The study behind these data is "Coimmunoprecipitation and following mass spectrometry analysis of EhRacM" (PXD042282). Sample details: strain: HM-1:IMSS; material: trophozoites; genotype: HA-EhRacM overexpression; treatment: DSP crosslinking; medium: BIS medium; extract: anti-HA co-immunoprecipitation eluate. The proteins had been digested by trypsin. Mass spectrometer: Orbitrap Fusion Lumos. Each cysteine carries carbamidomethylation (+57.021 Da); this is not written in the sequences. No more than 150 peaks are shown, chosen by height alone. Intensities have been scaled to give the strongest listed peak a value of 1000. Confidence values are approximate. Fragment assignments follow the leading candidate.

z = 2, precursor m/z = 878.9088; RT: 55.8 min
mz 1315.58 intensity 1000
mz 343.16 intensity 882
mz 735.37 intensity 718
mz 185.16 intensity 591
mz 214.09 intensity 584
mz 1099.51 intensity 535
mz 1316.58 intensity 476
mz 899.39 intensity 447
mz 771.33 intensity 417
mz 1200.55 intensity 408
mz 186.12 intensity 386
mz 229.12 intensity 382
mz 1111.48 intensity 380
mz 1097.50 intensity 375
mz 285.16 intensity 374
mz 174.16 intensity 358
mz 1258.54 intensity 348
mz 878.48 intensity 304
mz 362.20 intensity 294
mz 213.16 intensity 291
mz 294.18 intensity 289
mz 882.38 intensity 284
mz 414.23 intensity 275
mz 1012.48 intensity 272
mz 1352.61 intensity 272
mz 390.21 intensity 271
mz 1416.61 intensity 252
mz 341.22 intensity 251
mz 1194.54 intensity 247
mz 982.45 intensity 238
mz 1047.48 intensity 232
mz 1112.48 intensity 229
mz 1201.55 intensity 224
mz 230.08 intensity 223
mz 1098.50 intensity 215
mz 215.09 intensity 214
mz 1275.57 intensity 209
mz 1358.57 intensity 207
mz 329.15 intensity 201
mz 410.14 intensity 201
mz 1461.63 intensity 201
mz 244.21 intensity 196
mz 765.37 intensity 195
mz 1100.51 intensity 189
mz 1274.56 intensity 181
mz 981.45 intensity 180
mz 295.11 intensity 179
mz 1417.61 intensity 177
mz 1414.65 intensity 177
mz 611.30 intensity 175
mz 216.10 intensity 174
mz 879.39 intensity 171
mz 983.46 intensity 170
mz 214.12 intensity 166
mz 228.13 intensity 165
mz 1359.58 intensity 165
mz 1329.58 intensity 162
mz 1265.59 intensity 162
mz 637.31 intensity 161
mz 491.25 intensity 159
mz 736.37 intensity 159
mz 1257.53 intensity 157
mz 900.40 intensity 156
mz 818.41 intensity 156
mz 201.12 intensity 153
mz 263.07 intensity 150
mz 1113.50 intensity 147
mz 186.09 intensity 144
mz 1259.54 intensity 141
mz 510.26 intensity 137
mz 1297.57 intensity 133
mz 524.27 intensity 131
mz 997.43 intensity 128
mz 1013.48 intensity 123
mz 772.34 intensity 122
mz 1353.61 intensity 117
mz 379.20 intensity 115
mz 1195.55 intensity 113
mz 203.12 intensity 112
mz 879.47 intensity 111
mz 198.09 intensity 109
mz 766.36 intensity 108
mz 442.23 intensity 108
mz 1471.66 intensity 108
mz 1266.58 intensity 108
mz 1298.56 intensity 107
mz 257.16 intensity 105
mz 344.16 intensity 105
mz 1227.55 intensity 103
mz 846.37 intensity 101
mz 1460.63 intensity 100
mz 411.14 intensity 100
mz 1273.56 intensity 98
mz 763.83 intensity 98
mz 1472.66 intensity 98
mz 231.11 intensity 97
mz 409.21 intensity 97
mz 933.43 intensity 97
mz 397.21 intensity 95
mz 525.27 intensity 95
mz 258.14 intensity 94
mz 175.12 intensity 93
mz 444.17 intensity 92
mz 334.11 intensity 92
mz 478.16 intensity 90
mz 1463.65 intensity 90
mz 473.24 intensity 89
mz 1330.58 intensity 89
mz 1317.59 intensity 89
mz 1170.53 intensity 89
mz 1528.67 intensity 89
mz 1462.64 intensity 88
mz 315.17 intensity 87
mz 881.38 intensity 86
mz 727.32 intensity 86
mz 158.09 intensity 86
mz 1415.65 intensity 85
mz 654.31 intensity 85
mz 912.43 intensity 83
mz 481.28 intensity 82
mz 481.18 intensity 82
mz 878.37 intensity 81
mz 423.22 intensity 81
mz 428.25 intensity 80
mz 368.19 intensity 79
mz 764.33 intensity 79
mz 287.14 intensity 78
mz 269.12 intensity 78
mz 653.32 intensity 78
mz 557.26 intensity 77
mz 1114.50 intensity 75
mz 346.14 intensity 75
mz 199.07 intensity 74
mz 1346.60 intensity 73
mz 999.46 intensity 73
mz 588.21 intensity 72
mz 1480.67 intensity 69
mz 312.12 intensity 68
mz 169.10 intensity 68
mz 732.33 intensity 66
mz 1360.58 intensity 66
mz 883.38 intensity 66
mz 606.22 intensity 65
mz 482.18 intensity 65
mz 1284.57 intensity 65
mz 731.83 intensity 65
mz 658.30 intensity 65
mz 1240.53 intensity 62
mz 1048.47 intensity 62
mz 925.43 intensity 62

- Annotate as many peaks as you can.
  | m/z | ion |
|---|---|
| 1315.58 | y11 |
| 343.16 | b3 |
| 1099.51 | y9 |
| 1316.58 | y11 M+1 |
| 899.39 | y7 |
| 771.33 | y6 |
| 1200.55 | y10 |
| 229.12 | b2 |
| 294.18 | y2 |
| 414.23 | a4 |
| 1012.48 | y8 |
| 1201.55 | y10 M+1 |
| 329.15 | int DNV |
| 1100.51 | y9 M+1 |
| 1414.65 | y12 |
| 611.30 | y5 |
| 900.40 | y7 M+1 |
| 201.12 | a2 |
| 510.26 | y4 |
| 1297.57 | y11-H2O |
| 1013.48 | y8 M+1 |
| 772.34 | y6 M+1 |
| 442.23 | b4 |
| 344.16 | b3 M+1 |
| 409.21 | y3 |
| 444.17 | int DNVD |
| 478.16 | int CTTD |
| 1317.59 | y11 M+2 |
| 315.17 | a3 |
| 881.38 | y7-H2O |
| 727.32 | b7-H2O |
| 1415.65 | y12 M+1 |
| 557.26 | b5 |
| 658.30 | b6 |

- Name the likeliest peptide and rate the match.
  LDNVDTSIQCTTDFK
Estimated confidence: confident
Likely interfering peptide: FM(+15.99)DAYEGGDVETFEK/2 at m/z 877.37, with b2 295.11, b3 410.14, y3 423.22, b4 481.18, y4 524.27, y5 653.32, y9 981.45, y11 1273.56